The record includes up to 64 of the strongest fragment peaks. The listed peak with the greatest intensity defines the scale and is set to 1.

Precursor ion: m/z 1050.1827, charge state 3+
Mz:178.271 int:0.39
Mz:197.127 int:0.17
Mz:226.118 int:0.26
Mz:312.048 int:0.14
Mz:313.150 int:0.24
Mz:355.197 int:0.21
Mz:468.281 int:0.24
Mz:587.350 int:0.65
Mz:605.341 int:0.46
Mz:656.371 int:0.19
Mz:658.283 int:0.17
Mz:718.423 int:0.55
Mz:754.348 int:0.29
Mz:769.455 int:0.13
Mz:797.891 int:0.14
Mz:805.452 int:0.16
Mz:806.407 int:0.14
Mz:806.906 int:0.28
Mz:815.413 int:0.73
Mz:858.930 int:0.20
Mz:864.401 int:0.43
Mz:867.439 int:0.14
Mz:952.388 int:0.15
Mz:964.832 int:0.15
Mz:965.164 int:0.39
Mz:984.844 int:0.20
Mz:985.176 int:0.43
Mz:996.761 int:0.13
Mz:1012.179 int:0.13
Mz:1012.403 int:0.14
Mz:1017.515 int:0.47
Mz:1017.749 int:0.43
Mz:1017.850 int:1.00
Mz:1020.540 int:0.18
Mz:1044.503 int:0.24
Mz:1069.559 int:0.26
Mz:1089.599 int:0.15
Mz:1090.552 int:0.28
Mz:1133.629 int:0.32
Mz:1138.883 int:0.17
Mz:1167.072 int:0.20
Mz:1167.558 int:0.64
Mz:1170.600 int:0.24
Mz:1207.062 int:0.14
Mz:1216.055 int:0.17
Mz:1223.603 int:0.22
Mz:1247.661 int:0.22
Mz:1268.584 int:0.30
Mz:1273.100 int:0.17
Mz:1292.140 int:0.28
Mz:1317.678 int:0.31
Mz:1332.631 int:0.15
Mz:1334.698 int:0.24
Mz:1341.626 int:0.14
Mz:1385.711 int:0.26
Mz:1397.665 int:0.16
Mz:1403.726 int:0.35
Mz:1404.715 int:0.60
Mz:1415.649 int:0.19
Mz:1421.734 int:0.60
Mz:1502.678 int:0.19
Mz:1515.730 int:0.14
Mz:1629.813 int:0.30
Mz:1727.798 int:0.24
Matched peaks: 587.350 y5 | 754.348 y6 | 867.439 y7 | 1268.584 y11 | 1415.649 y12 | 1502.678 y13 | 1727.798 y15 | 864.401 y15(2+) | 1216.055 y22(2+) | 1397.665 y25(2+) | 355.197 b4 | 468.281 b5 | 605.341 b6 | 718.423 b7 | 805.452 b8 | 1020.540 b10 | 1133.629 b11 | 1247.661 b12 | 1334.698 b13 | 1421.734 b14 | 656.371 y6-H3PO4 | 769.455 y7-H3PO4 | 1069.559 y10-H3PO4 | 1170.600 y11-H3PO4 | 1167.072 y22-H3PO4(2+) | 1207.062 y22-H2O(2+) | 1223.603 y23-H3PO4(2+) | 1292.140 y24-H3PO4(2+) | 1317.678 b13-NH3 | 1403.726 b14-H2O | 1404.715 b14-NH3 | 1629.813 b16-NH3 | 815.413 b16-NH3(2+) | 858.930 b17-NH3(2+) | 1017.515 precursor-H3PO4(3+) | 1044.503 precursor-NH3(3+) | 197.127 PV internal | 226.118 PQ internal | 313.150 SPQ internal | 1017.850 precursor-H3PO4(3+) iso1
Rank 1: ASPVLHISTNLNSSPQSFTGDQIS(+79.97)PTNKK (high)
Modifications: phosphorylation on S24 | Elemental formula: C132H215N38O49P | Explained intensity: 69%

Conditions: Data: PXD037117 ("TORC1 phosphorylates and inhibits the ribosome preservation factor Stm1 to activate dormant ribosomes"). Species in the dataset: Saccharomyces cerevisiae and Homo sapiens. The instrument in this experiment was Orbitrap Fusion Lumos.